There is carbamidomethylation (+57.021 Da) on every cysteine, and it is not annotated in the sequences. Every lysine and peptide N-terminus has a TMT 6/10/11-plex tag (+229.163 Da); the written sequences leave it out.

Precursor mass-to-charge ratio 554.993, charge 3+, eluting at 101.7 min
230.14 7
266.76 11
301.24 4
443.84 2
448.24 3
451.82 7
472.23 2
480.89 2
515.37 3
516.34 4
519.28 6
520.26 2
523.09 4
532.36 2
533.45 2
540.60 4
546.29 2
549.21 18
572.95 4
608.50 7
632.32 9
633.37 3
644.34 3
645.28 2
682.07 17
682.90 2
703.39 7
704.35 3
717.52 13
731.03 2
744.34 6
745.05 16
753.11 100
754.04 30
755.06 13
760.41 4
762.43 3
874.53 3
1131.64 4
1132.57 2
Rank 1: AFALAGNQEKR (0.99)
Elemental formula: C68[13C]8H125N19[15N]2O20 | Matched intensity: 40% | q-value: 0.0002 | Neutral mass: 1661.957 Da | Termini: one end was not made by the enzyme | Order not shown by the fragments: Q8-E9
Identified fragments: [(549.21, "prec-H2O(3+)"), (682.07, "y10(2+)"), (745.05, "b10(2+)"), (266.76, "y2(2+)"), (632.32, "b4"), (608.50, "y9(2+)"), (703.39, "b5"), (519.28, "b3"), (1131.64, "b9"), (760.41, "b6"), (516.34, "y7(2+)"), (572.95, "y8(2+)"), (301.24, "b1"), (515.37, "y2-NH3"), (448.24, "b2"), (874.53, "b7"), (704.35, "b5 13C"), (644.34, "y3-NH3"), (633.37, "b4 13C"), (532.36, "y2"), (1132.57, "b9 13C"), (520.26, "b3 13C")]

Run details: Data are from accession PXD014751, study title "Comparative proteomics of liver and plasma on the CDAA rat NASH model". Organism of origin: Rattus norvegicus. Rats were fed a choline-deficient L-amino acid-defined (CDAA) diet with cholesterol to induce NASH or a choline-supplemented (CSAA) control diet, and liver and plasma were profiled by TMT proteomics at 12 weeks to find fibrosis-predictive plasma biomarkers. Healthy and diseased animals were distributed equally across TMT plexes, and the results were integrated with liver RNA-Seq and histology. Conditions of this sample: strain: Han Wistar (RjHan:WI); time: 12 weeks on diet; diet: CDAA and CSAA animals mixed in one TMT plex. Cleaved with trypsin. The instrument was Orbitrap Fusion Lumos, and the fragmentation method was CID. Fragment masses are of low resolution, good to about 0.5 m/z.